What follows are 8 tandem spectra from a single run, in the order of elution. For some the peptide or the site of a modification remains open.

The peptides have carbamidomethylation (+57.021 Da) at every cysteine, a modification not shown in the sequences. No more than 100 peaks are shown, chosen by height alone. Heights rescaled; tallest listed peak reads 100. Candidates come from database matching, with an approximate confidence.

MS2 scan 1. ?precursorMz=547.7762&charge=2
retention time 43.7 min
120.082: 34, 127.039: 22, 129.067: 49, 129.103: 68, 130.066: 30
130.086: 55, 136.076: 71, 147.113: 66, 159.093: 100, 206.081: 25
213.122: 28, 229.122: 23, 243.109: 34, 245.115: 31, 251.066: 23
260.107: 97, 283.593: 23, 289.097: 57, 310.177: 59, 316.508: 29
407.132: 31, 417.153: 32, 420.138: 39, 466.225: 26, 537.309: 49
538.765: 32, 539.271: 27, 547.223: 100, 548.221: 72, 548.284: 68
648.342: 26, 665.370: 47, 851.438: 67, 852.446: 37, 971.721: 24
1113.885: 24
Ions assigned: y1 +K (147.113) | y2 +Y (310.177) | y4 +NL (537.309) | y5 +Q (665.370) | y6 +W (851.438) | b2 +AG (129.067) | b3 +N (243.109) | y1-H2O (129.103) | y1-NH3 (130.086) | y5-NH3 (648.342) | precursor-NH3++ (538.765) | Imm-Y (136.076) | Imm-W (159.093) | precursor-NH3++ M+1 (539.271) | y6 M+1 (852.446)
Call: AGNWQNLYK at M+1, 99%
Elemental formula: C50H72N14O14; Share of listed intensity explained: 48%; Order taken from the database: A1-G2, N6-L7

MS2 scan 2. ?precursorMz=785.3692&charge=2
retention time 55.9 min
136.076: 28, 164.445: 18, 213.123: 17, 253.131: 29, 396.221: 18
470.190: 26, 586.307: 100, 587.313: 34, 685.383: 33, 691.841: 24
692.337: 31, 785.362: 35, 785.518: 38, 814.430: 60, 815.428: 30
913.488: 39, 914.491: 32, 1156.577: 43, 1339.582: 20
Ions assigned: y5 (586.307) | y6 +V (685.383) | y7 +E (814.430) | y8 +V (913.488) | y10 +NE (1156.577) | y12++ +PE (691.841) | internal PENE (470.190) | y5 M+1 (587.313) | y12++ M+1 (692.337) | y7 M+1 (815.428) | y8 M+1 (914.491)
Call: ADPENEVEVPWAGR at M+1, 90%
Elemental formula: C68H101N19O24; Share of listed intensity explained: 69%; Order taken from the database: A1-D2, P3-E4, N5-E6, P10-R14

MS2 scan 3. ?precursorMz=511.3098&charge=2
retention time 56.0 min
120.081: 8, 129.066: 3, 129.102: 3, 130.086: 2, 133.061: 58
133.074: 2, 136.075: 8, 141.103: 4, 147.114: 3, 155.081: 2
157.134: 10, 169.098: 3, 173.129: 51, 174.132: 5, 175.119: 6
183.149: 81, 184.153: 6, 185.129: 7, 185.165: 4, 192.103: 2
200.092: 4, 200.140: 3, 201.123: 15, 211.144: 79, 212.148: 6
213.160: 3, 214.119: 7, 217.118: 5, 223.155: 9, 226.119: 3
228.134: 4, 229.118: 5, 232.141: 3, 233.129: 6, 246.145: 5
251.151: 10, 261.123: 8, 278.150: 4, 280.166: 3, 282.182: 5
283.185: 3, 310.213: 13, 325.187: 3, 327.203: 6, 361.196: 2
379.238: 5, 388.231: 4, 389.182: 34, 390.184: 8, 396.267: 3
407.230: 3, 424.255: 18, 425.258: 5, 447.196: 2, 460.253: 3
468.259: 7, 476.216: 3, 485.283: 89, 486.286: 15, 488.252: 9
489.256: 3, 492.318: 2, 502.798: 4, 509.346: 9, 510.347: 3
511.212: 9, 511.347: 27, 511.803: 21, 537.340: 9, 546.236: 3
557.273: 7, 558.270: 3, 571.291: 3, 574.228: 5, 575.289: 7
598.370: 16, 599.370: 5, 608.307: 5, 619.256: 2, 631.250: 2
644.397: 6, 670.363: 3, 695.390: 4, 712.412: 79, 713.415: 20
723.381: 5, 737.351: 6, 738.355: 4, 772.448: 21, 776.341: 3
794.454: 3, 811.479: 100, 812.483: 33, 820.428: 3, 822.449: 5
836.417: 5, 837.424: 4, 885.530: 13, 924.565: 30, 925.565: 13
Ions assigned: y1 +R (175.119) | y2 +G (232.141) | y4 +GV (388.231) | y5 +P (485.283) | y6 +L (598.370) | y7 +N (712.412) | y8 +V (811.479) | y9 +L (924.565) | b2 +PL (211.144) | b3 +V (310.213) | b4 +N (424.255) | b5 +L (537.340) | y5-NH3 (468.259) | y7-NH3 (695.390) | y8-NH3 (794.454) | b4-NH3 (407.230) | a2 (183.149) | a5 (509.346) | precursor-NH3++ (502.798) | internal PG (155.081) | internal LV-CO (185.165) | internal NL-CO (200.140) | internal LV (213.160) | internal VN (214.119) | internal NL (228.134) | internal NLP (325.187) | internal LVN (327.203) | a2 M+1 (184.153) | b2 M+1 (212.148) | b4 M+1 (425.258) | y5 M+1 (486.286) | a5 M+1 (510.347) | y6 M+1 (599.370) | y7 M+1 (713.415) | y8 M+1 (812.483) | y9 M+1 (925.565)
Call: PLVNLPGVGR, 99%
Elemental formula: C46H80N14O12; Mass error: -2.9 ppm; Share of listed intensity explained: 58%; Order taken from the database: G7-V8

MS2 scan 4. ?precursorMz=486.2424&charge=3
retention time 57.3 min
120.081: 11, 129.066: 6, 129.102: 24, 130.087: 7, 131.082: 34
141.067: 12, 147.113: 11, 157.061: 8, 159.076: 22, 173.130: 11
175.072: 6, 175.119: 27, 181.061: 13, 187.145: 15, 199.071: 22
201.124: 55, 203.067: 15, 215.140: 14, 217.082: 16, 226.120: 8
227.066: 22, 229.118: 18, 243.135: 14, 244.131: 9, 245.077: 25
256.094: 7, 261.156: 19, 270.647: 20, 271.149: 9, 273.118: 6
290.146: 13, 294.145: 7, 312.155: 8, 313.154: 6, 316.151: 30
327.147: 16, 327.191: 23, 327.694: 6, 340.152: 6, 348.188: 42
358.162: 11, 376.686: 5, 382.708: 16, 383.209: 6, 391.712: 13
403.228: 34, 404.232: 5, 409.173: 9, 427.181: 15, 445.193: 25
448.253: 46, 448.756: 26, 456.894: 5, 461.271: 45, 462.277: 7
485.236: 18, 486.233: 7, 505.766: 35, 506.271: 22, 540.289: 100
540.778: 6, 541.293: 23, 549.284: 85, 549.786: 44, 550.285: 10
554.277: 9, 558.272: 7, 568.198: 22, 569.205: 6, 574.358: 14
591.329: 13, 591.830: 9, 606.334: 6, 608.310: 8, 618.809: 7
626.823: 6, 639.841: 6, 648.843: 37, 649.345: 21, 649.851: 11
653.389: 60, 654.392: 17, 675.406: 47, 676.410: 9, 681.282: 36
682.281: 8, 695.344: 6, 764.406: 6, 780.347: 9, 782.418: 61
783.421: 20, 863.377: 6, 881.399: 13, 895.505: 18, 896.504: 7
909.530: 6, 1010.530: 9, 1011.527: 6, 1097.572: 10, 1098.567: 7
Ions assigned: y1 +R (175.119) | y2 +D (290.146) | y3 +L (403.228) | y4 +H (540.289) | y4++ (270.647) | y5++ +I (327.191) | y6 +E (782.418) | y6++ (391.712) | y7 +L (895.505) | y7++ (448.253) | y8 +D (1010.530) | y8++ (505.766) | y9 +S (1097.572) | y9++ (549.284) | b2 +ED (245.077) | b3 +L (358.162) | b4 +S (445.193) | y2-NH3 (273.118) | y6-H2O (764.406) | y6-H2O++ (382.708) | b2-H2O (227.066) | b3-H2O (340.152) | b4-H2O (427.181) | a2 (217.082) | internal LS-CO (173.130) | internal SD-CO (175.072) | internal LS (201.124) | internal SD (203.067) | internal LE-CO (215.140) | internal DL (229.118) | internal LE (243.135) | internal DLS (316.151) | y4++ M+1 (271.149) | y5++ M+1 (327.694) | y6-H2O++ M+1 (383.209) | y3 M+1 (404.232) | y7++ M+1 (448.756) | y8++ M+1 (506.271) | y4 M+1 (541.293) | y9++ M+1 (549.786) | y9++ M+2 (550.285) | y6 M+1 (783.421) | y7 M+1 (896.504) | y8 M+1 (1011.527) | y9 M+1 (1098.567)
Call: EDLSDLEIHLDR at M+2, 99%
Elemental formula: C61H99N17O24; Share of listed intensity explained: 55%; Order taken from the database: E1-D2

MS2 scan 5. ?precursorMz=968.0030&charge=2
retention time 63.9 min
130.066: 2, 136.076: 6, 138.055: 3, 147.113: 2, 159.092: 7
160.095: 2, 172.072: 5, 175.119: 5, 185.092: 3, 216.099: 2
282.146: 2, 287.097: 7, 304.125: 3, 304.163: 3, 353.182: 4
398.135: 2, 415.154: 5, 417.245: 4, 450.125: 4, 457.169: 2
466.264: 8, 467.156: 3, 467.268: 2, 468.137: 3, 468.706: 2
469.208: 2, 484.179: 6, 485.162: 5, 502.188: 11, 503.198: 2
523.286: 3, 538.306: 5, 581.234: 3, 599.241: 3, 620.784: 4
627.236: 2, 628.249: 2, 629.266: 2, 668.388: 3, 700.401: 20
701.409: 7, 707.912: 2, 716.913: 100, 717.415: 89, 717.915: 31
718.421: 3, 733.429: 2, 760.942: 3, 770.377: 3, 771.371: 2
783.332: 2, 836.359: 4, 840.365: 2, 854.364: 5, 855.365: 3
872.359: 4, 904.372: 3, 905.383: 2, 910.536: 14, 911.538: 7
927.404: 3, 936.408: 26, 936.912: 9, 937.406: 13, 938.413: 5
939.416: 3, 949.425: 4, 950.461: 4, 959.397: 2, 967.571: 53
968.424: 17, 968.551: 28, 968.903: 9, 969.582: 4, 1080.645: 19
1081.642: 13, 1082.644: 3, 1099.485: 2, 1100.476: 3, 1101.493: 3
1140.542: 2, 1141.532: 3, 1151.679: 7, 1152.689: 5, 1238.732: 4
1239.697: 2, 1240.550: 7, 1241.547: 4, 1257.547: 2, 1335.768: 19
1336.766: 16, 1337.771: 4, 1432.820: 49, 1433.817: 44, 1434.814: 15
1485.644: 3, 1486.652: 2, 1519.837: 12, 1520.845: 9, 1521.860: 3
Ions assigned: y1 +R (175.119) | y2 +E (304.163) | y3 +I (417.245) | y6 +PSV (700.401) | y8 +PL (910.536) | y10 +LG (1080.645) | y11 +A (1151.679) | y12 +S (1238.732) | y13 +P (1335.768) | y13++ (668.388) | y14 +P (1432.820) | y14++ (716.913) | y15 +S (1519.837) | b2 +NG (172.072) | b3 +D (287.097) | b4 +Q (415.154) | b5 +S (502.188) | b6 +P (599.241) | b8 +PS (783.332) | b9 +A (854.364) | y14-H2O++ (707.912) | b4-NH3 (398.135) | b5-H2O (484.179) | b5-NH3 (485.162) | b6-H2O (581.234) | b9-H2O (836.359) | b10-H2O (949.425) | internal SP (185.092) | internal QS (216.099) | internal SPP (282.146) | internal PPSA (353.182) | internal PPSAL (466.264) | internal PPSALG (523.286) | internal PPSAL M+1 (467.268) | y6 M+1 (701.409) | y14++ M+1 (717.415) | y14++ M+2 (717.915) | y14++ M+3 (718.421) | b9 M+1 (855.365) | y8 M+1 (911.538) | y10 M+1 (1081.642) | y10 M+2 (1082.644) | y11 M+1 (1152.689) | y13 M+1 (1336.766) | y13 M+2 (1337.771) | y14 M+1 (1433.817) | y14 M+2 (1434.814) | y15 M+1 (1520.845) | y15 M+2 (1521.860)
Call: NGDQSPPSALGPLPSVIER at M+1, 99%
Elemental formula: C83H136N24O29; Share of listed intensity explained: 68%; Order taken from the database: N1-G2, L10-G11, P12-L13, P14-V16

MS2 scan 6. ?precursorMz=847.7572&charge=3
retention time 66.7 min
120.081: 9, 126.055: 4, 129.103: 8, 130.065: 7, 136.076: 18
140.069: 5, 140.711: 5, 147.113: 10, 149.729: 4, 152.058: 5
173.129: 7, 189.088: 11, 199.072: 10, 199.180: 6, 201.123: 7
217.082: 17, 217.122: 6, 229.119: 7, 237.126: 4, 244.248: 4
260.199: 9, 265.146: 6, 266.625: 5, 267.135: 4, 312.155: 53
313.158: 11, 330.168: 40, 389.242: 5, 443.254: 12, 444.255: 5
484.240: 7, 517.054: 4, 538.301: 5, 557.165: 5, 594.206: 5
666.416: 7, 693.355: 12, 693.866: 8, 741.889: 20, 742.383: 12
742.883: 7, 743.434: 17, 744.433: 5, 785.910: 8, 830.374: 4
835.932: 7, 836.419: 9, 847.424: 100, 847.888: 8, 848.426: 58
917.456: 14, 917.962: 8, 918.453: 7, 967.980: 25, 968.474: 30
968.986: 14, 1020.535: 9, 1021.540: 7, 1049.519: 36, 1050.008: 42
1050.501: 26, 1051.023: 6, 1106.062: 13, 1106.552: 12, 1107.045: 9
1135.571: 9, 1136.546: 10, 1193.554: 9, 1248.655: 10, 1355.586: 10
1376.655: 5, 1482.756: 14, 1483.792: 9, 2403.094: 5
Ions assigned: y1 +K (147.113) | y2 +I (260.199) | y3 +E (389.242) | y7 (743.434) | y10 +GGY (1020.535) | y11 +D (1135.571) | y12 +L (1248.655) | y13++ +H (693.355) | y14 +P (1482.756) | y14++ (741.889) | y16++ +TS (835.932) | y17++ +Y (917.456) | y18++ +T (967.980) | y19++ +Y (1049.519) | y20++ +L (1106.062) | b2 +DT (217.082) | b3 +L (330.168) | b4 +L (443.254) | y1-H2O (129.103) | b2-H2O (199.072) | b3-H2O (312.155) | a2 (189.088) | precursor+++ (847.424) | internal TV-CO (173.129) | internal TV (201.123) | internal LD (229.119) | internal PGTVE (484.240) | Imm-Y (136.076) | b3-H2O M+1 (313.158) | b4 M+1 (444.255) | y7 M+1 (744.433) | y17++ M+1 (917.962) | y18++ M+1 (968.474) | y10 M+1 (1021.540)
Call: DTLLYTYTSPHLDGGYPGTVEIK at M+1, 99%
Elemental formula: C116H174N26O38; Share of listed intensity explained: 60%; Order taken from the database: D1-T2, T8-S9, G14-Y16, P17-V20

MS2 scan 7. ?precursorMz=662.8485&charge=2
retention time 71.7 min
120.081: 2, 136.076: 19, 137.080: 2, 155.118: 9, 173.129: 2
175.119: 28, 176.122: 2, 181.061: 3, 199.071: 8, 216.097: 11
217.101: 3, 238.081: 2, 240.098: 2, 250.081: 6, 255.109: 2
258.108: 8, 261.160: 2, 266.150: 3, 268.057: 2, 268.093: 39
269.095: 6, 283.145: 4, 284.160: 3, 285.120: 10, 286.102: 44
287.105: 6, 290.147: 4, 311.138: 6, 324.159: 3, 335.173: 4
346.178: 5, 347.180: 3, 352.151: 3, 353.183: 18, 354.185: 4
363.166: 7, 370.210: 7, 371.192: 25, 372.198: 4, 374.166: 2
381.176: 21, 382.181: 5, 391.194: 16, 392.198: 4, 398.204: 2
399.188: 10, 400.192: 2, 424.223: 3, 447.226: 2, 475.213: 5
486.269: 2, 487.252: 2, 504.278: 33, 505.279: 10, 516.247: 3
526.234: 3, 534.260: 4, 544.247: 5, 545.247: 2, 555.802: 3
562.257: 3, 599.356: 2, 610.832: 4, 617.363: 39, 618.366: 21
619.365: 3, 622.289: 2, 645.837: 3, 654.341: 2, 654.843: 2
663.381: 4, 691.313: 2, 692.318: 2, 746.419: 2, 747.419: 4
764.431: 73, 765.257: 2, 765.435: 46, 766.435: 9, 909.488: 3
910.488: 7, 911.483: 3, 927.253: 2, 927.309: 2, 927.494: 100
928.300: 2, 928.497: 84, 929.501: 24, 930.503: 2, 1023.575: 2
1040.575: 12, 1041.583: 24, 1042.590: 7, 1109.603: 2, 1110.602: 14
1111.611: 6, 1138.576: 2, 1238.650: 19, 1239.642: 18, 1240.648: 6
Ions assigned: y1 +R (175.119) | y2 +D (290.147) | y3 +T (391.194) | y4 +L (504.278) | y5 +L (617.363) | y6 +F (764.431) | y7 +Y (927.494) | y8 +I (1040.575) | y9 +S[-18.0106] (1109.603) | b2 +SQ (216.097) | b3 +S[-18.0106] (285.120) | b4 +I (398.204) | y3-NH3 (374.166) | y4-H2O (486.269) | y4-NH3 (487.252) | y5-H2O (599.356) | y6-H2O (746.419) | y7-H2O (909.488) | b2-NH3 (199.071) | b3-NH3 (268.093) | b4-NH3 (381.176) | b6-NH3 (691.313) | a4 (370.210) | precursor-NH3++ (654.341) | internal FL (261.160) | internal YF-CO (283.145) | internal YF (311.138) | internal S[-18.0106]IY (346.178) | internal IYF (424.223) | Imm-F (120.081) | Imm-Y (136.076) | Imm-Y M+1 (137.080) | y1 M+1 (176.122) | b2 M+1 (217.101) | b3-NH3 M+1 (269.095) | b4-NH3 M+1 (382.181) | y3 M+1 (392.198) | y4 M+1 (505.279) | y5 M+1 (618.366) | y5 M+2 (619.365) | precursor-NH3++ M+1 (654.843) | b6-NH3 M+1 (692.318) | y6 M+1 (765.435) | y6 M+2 (766.435) | y7 M+1 (928.497) | y7 M+2 (929.501) | y7 M+3 (930.503)
Call: SQS[-18.0106]IYFLLTDR, 65%; alternatively QSS[-18.0106]IYFLLTDR, 15%; alternatively S[-18.0106]QSIYFLLTDR, 10%

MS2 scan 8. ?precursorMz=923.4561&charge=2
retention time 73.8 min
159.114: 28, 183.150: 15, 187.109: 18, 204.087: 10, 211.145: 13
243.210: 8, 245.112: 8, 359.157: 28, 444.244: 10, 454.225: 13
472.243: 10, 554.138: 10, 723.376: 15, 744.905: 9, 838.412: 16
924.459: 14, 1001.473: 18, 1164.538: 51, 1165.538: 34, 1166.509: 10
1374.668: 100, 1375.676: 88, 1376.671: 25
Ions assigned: y6 (723.376) | y7 +D (838.412) | y8 +Y (1001.473) | y9 +Y (1164.538) | y11 +PI (1374.668) | b2 +SV (187.109) | b4 +GD (359.157) | b5 +L (472.243) | a2 (159.114) | a5 (444.244) | internal LP-CO (183.150) | internal LP (211.145) | y9 M+1 (1165.538) | y11 M+1 (1375.676) | y11 M+2 (1376.671)
Call: SVGDLPIYYDYLNSAR, 90%
Elemental formula: C84H124N20O27; Mass error: +1.7 ppm; Share of listed intensity explained: 85%; Order taken from the database: S1-V2, G3-D4, P6-I7, Y11-R16

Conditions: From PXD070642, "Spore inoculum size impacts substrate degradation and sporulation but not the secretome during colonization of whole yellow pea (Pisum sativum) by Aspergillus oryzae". Species listed for the study: Lathyrus oleraceus and Aspergillus oryzae RIB40. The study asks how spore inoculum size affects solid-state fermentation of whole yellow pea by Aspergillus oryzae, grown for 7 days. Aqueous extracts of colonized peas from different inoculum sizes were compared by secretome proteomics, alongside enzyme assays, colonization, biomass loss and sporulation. Sample details: material: aqueous extract of colonized pea; time: 7 days; medium: whole yellow pea (solid-state fermentation). Proteins were proteolysed with trypsin. Spectra from Orbitrap Exploris 480.